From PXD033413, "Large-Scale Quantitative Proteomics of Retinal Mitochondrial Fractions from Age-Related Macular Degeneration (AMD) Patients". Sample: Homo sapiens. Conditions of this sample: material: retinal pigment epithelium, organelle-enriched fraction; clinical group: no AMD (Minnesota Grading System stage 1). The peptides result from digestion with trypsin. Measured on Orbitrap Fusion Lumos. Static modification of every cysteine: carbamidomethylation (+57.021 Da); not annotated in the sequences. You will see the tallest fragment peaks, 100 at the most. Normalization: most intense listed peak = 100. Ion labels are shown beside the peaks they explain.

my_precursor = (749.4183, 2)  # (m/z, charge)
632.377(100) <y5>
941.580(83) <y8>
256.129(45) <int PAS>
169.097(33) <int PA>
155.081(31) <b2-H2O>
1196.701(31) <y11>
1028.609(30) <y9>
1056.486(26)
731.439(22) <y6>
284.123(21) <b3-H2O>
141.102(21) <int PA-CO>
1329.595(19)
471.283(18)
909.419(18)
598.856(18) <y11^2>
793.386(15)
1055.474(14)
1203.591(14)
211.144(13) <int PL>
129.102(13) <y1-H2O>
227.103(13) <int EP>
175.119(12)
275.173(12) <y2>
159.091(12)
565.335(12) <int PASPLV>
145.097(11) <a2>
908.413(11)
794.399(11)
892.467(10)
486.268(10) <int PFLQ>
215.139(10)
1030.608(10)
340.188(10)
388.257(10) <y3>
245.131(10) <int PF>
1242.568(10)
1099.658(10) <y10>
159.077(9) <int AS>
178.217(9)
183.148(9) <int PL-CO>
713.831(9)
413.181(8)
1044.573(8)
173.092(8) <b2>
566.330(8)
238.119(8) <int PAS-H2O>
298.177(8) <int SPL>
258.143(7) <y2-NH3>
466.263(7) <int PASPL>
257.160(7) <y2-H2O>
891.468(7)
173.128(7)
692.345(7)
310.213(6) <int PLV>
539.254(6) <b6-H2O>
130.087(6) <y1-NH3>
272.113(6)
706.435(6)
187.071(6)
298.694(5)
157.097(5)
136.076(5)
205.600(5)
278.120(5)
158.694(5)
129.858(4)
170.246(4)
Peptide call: ATEPASPLVPFLQK
Assignment confidence: 0.99
Competing matches: -
Modifications: none
Formula: C70H112N16O20
Precursor error: -1.2 ppm
Backbone bonds with an ion: 9 of 13
Source protein: Sorting nexin-14 (SNX14, Q9Y5W7)
Neutral mass: 1496.822 Da